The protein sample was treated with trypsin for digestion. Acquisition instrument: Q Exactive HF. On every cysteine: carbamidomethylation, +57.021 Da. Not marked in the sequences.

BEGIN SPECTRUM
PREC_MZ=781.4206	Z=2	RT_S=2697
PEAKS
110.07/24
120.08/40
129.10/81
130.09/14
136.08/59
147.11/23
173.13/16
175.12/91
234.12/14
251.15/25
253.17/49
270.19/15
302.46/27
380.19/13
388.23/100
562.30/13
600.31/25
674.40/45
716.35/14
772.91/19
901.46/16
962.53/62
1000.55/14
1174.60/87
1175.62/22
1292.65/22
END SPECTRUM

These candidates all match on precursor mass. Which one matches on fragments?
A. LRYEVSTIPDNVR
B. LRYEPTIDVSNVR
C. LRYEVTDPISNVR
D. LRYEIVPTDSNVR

Answer: A

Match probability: 0.99
Ion assignments: 136.08 = Y immonium, 175.12 = y1+, 253.17 = b2-NH3+, 270.19 = b2+, 388.23 = y3+, 562.30 = b4+, 600.31 = y5+, 716.35 = y12-NH3++, 772.91 = precursor-NH3++, 901.46 = y8+, 962.53 = b8+, 1000.55 = y9+, 1174.60 = b10+, 1292.65 = y11+